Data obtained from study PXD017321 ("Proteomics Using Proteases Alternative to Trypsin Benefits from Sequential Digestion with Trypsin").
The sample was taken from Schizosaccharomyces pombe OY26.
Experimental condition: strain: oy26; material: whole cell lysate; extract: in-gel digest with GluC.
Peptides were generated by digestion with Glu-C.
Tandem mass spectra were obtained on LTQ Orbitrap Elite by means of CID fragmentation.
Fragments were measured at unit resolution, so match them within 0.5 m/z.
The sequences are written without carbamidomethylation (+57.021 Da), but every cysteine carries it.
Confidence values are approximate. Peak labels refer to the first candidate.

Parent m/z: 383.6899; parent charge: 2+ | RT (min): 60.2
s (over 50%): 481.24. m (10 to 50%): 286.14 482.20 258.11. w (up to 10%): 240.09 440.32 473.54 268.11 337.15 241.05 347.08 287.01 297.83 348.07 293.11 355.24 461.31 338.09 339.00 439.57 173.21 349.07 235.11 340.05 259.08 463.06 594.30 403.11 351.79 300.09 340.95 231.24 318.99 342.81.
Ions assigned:
y4: 481.24
b3: 286.14
y4 iso1: 482.20
a3: 258.11
b3-H2O: 268.11
y5²⁺: 297.83
Sequence: DGIPHVE - strong
PTMs: none | Calculated monoisotopic mass: 765.3657 Da | Bonds covered: 2 of 6 | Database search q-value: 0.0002 | Protein match: UPF0039 protein C11D3.02c (SPAC11D3.02c, Q10081) | Taxon: Schizosaccharomyces pombe | Precursor neutral mass: 765.365 Da